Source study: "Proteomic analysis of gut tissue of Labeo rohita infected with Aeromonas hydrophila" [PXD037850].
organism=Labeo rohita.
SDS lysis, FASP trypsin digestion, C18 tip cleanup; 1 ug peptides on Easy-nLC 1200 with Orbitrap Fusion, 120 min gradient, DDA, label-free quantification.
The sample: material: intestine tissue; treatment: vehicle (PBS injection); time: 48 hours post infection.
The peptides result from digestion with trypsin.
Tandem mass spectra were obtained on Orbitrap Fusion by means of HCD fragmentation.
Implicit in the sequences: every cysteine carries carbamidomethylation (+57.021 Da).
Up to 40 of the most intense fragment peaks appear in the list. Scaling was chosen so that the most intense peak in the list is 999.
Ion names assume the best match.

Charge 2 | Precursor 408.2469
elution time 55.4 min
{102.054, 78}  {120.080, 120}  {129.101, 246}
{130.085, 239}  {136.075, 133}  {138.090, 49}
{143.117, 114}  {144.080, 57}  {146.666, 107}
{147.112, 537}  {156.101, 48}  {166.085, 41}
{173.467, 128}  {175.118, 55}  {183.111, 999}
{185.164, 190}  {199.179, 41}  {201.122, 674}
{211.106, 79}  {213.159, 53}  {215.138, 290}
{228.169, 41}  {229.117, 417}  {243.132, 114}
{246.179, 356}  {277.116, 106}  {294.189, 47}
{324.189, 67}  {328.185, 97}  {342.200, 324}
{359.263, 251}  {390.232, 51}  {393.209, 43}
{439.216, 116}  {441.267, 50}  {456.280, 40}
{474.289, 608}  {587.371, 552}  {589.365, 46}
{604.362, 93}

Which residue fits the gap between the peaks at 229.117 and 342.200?
The spacing of 113.083 matches leucine or isoleucine (L/I), whose residue mass is 113.084.

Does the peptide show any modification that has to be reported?
No.

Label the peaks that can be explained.
102.05 -> a1; 129.10 -> y1-H2O; 130.09 -> y1-NH3; 147.11 -> y1; 185.16 -> internal VL-CO; 201.12 -> a2; 211.11 -> b2-H2O; 213.16 -> internal VL; 228.17 -> y2-H2O; 229.12 -> b2; 246.18 -> y2; 294.19 -> y5++; 324.19 -> b3-H2O; 328.19 -> internal VLD; 342.20 -> b3; 359.26 -> y3; 439.22 -> b4-H2O; 441.27 -> internal VLDL; 456.28 -> y4-H2O; 474.29 -> y4; 587.37 -> y5

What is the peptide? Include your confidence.
EVLDLVK, probability 0.98

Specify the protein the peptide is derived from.
von Willebrand factor A domain-containing 5A-like protein (ROHU_030434, A0A498LT69), residues 1794 to 1800 (not unique: other genes encoding it, 4).